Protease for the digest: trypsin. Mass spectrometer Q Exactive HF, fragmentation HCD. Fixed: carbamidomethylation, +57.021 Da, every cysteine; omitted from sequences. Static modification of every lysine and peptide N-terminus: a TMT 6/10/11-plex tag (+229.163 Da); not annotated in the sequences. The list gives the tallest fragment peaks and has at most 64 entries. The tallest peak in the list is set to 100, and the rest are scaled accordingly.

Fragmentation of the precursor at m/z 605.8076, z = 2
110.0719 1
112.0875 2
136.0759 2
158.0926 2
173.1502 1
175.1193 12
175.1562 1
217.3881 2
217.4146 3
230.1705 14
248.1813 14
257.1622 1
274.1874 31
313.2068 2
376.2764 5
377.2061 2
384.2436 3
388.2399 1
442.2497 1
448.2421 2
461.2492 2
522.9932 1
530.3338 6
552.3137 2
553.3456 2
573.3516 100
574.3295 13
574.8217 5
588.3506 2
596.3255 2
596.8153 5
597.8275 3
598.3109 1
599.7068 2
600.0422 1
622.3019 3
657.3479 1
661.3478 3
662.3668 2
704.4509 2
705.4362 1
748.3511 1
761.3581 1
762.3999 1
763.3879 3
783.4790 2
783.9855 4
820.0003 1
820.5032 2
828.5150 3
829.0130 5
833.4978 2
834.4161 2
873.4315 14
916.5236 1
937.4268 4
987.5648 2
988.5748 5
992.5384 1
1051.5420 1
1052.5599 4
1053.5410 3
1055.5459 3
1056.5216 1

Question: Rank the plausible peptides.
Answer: M[+15.9949]APGYGDVR, 0.95

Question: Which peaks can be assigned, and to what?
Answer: imm R-NH3 = 112.0875, imm Y = 136.0759, y(1)-NH3 = 158.0926, y(1) = 175.1193, whole tag = 230.1705, y(2)-NH3 = 257.1622, y(2) = 274.1874, b(1) = 377.2061, b(2)-CH4SO = 384.2436, b(2) = 448.2421, y(8) = 834.4161, b(7)-CH4SO = 873.4315, b(7) = 937.4268